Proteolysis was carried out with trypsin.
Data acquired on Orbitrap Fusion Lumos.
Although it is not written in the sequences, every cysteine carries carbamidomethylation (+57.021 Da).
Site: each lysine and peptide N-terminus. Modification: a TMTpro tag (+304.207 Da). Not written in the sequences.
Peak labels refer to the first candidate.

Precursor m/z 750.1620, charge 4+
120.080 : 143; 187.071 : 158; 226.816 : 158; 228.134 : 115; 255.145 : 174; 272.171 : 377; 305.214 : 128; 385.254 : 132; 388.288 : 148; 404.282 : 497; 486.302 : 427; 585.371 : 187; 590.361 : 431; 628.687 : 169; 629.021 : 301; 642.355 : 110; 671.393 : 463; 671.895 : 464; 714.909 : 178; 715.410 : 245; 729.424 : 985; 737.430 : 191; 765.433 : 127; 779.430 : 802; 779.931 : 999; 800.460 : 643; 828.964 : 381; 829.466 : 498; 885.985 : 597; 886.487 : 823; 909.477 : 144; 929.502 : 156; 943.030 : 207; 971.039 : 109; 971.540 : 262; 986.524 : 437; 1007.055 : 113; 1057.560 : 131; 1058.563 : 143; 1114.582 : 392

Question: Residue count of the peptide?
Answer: Residues: 23.

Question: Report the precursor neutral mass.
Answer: (m/z − 1.00728) × 4 = 2996.619 Da.

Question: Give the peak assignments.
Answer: y2 = 272.171, y3 = 385.254, y4 = 486.302, y5 = 585.371, y7 = 729.424, y8 = 800.460, y9 = 929.502, y10 = 986.524, y11 = 1057.560, y12 = 1114.582, b1 = 404.282, b2 = 590.361, b3 = 737.430, b5 = 909.477, b6^2 = 671.393, b7^2 = 714.909, b8^2 = 779.430, b9^2 = 828.964, b10^2 = 885.985, b12^2 = 971.039, y2-NH3 = 255.145, int. GE = 187.071, int. NL = 228.134, F immonium = 120.080, tag ion = 305.214, b6^2 iso1 = 671.895, b7^2 iso1 = 715.410, b8^2 iso1 = 779.931, b9^2 iso1 = 829.466, b10^2 iso1 = 886.487, y11 iso1 = 1058.563

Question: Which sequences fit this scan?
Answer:
1) VWFGDKSEVNLGAGEAGSVTIPR	99%

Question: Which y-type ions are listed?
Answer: y2, y3, y4, y5, y7, y8, y9, y10, y11 and y12.

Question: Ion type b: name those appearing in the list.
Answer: b1, b2, b3, b5, b6, b7, b8, b9, b10 and b12.

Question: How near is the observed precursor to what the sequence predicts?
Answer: Taking 750.1627 as the calculated m/z, the error equals -0.9 ppm.